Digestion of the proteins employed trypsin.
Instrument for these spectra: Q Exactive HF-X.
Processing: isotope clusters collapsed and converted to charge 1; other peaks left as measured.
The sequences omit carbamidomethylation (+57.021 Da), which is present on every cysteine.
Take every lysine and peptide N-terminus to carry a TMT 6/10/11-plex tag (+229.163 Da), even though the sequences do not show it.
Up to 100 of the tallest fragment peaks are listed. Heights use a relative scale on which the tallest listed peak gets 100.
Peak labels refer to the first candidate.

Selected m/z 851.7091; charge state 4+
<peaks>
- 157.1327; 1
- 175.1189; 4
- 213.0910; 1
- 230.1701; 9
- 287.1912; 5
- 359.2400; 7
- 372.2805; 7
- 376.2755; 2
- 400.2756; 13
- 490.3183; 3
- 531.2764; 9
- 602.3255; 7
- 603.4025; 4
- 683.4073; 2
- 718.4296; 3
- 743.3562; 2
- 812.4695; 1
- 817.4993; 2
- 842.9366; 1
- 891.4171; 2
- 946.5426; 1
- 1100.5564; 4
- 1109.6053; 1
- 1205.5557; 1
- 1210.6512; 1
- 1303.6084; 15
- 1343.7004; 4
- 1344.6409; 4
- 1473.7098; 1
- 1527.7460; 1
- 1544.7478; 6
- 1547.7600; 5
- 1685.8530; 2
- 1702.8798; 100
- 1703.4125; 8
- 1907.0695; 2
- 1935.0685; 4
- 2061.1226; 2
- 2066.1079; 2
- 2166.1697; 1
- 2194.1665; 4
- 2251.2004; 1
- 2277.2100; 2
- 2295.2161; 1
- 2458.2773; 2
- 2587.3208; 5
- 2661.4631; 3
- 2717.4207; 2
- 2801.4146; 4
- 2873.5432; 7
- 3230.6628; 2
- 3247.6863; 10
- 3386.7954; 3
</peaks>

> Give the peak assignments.
cleaved tag: 230.17
b2: 531.28
y19: 2873.54
b16: 2587.32
b8: 1343.70
b11: 1935.07
y3: 603.40
b18: 2801.41
b13: 2194.17
y4: 718.43
y17: 2661.46
y2: 490.32
b12: 2066.11
y1: 376.28
b4: 743.36
y5: 817.50
y12-18: 1685.85
y13: 2061.12
b14-18: 2277.21
b15: 2458.28
a11: 1907.07
b14: 2295.22
y6: 946.54
y7: 1109.61
y8: 1210.65
a13: 2166.17

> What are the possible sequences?
WDPDKAGDKPHMQTYEVDLNK 99%

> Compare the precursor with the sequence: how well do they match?
The expected m/z is 851.7086, making the error +0.6 ppm.